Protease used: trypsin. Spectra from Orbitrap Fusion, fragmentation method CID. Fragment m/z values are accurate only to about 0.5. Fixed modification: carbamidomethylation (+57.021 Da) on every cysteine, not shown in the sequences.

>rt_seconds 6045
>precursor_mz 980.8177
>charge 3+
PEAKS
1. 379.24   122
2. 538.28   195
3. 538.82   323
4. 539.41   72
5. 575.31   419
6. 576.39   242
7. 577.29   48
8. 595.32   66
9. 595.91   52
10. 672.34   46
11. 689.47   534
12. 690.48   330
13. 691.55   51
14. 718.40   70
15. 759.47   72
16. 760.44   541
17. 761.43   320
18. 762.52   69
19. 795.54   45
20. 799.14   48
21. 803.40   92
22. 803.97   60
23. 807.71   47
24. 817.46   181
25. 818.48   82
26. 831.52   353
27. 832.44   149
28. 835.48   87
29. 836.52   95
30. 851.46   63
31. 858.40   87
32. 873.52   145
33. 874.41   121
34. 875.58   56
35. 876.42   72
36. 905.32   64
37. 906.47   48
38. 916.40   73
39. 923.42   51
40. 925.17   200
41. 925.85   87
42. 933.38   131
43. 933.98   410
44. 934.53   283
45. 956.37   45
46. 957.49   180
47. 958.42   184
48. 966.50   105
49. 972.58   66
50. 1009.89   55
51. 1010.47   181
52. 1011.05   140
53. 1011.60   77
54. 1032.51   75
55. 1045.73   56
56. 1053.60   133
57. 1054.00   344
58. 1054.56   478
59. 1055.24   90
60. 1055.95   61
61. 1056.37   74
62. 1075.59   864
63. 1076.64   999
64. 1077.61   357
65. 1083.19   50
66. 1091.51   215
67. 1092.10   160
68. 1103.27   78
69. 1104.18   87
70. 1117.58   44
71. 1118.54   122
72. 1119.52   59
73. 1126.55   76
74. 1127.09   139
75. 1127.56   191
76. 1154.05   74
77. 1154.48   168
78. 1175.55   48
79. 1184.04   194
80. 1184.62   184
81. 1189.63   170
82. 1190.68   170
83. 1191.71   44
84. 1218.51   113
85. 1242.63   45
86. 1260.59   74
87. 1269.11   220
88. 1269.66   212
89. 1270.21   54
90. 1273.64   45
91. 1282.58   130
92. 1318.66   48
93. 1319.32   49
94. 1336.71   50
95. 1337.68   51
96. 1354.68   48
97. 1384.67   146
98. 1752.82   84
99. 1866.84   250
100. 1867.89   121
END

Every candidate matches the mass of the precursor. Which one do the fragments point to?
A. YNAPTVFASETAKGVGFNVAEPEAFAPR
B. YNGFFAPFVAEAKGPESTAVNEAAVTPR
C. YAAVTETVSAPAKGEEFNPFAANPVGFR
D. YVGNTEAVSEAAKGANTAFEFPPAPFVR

Result: C, YAAVTETVSAPAKGEEFNPFAANPVGFR.

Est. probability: 99%
Annotated peaks: 1075.59 [y10], 760.44 [y7], 689.47 [y6], 575.31 [y5], 831.52 [y8], 1054.00 [y20++], 761.43 [y7 13C], 1269.11 [y24++], 1091.51 [b21++], 538.28 [y10++], 1184.04 [b23++], 1010.47 [y19++], 817.46 [b8-H2O or y15-H2O++], 1189.63 [y11], 832.44 [y8 13C], 933.38 [b18++], 379.24 [y3], 1218.51 [y23++], 835.48 [b8], 1103.27 [y21++], 1126.55 [b22++], 876.42 [b17++], 718.40 [b7-H2O], 595.32 [y11++], 1337.68 [y12 13C], 1336.71 [y12], 672.34 [y6-NH3], 1117.58 [b22-H2O++]